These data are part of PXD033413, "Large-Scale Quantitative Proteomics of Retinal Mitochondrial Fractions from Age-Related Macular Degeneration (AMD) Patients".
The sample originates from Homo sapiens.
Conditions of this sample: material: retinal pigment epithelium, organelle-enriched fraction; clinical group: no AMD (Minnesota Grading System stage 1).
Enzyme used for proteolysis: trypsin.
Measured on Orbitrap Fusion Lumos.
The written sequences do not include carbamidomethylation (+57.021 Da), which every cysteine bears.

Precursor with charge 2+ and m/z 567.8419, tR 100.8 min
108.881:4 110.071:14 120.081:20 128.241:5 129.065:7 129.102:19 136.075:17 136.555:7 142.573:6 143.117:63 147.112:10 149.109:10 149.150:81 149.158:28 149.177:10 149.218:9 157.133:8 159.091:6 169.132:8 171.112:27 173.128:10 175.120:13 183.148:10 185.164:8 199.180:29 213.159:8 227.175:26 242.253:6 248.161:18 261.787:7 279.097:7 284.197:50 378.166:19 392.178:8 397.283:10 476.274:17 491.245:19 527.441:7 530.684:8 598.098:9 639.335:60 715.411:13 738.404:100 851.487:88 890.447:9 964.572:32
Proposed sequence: GIILVYDITK (99%)
Mods: none; Chemical formula: C54H91N11O15; Calculated mass: 1133.6696 Da; Share of listed intensity explained: 64%; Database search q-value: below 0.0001; Precursor neutral mass: 1133.669 Da; Residues whose order the peaks leave open: G1-I2, D7-I8
Peak assignments:
108.881 4 n/a
110.071 14 n/a
120.081 20 n/a
128.241 5 n/a
129.065 7 n/a
129.102 19 y1-H2O
136.075 17 Imm-Y
136.555 7 n/a
142.573 6 n/a
143.117 63 a2
147.112 10 y1
149.109 10 n/a
149.150 81 n/a
149.158 28 n/a
149.177 10 n/a
149.218 9 n/a
157.133 8 n/a
159.091 6 n/a
169.132 8 n/a
171.112 27 b2
173.128 10 n/a
175.120 13 n/a
183.148 10 n/a
185.164 8 int LV-CO
199.180 29 int II-CO
213.159 8 int LV
227.175 26 int II
242.253 6 n/a
248.161 18 y2
261.787 7 n/a
279.097 7 int YD
284.197 50 b3
378.166 19 int VYD
392.178 8 n/a
397.283 10 b4
476.274 17 y4
491.245 19 n/a
527.441 7 n/a
530.684 8 n/a
598.098 9 n/a
639.335 60 y5
715.411 13 n/a
738.404 100 y6
851.487 88 y7
890.447 9 n/a
964.572 32 y8